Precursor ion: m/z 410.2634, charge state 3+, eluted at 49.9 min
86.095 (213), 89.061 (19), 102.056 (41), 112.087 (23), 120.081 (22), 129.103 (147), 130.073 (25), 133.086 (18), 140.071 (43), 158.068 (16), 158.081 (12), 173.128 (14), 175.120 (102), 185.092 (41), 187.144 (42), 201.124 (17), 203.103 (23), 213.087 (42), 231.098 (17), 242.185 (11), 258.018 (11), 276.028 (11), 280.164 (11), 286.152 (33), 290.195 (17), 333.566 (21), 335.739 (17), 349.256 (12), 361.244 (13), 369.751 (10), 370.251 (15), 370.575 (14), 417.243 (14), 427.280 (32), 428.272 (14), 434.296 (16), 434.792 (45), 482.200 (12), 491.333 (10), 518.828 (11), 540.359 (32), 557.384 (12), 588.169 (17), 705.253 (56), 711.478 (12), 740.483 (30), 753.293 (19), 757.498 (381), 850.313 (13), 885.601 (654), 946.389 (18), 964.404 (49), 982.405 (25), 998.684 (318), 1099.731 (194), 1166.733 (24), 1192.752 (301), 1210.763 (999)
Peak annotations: 175.120: y1, 557.384: y4, 335.739: y5++, 757.498: y6, 885.601: y7, 998.684: y8, 333.566: y8+++, 1099.731: y9, 231.098: b2, 427.280: y3-NH3, 540.359: y4-NH3, 740.483: y6-NH3, 370.251: y6-H2O++, 434.296: y7-H2O++, 434.792: y7-NH3++, 491.333: y8-NH3++, 213.087: b2-H2O, 518.828: b9-H2O++, 102.056: a1, 203.103: a2, 173.128: int(SL-CO), 201.124: int(SL), 242.185: int(IK), 86.095: imm(L/I), 112.087: imm(R-NH3)
Top hit: ETIKSLLIRR - 0.99
Modifications: none
Chemical formula: C54H101N17O15
Monoisotopic mass: 1227.7663 Da
Error: +1.7 ppm
Matched intensity: 52%
Bonds covered: 7 of 9
Measured neutral mass: 1227.768 Da

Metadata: The specimen is from Homo sapiens. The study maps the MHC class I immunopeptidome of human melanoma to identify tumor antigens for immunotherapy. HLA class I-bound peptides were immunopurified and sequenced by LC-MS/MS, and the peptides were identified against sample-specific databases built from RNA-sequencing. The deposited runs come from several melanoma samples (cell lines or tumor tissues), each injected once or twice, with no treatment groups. Recorded for this sample: extract: MHC class I immunoprecipitated peptides. These peptides were analyzed without prior protease digestion. Spectrometer: orbitrap.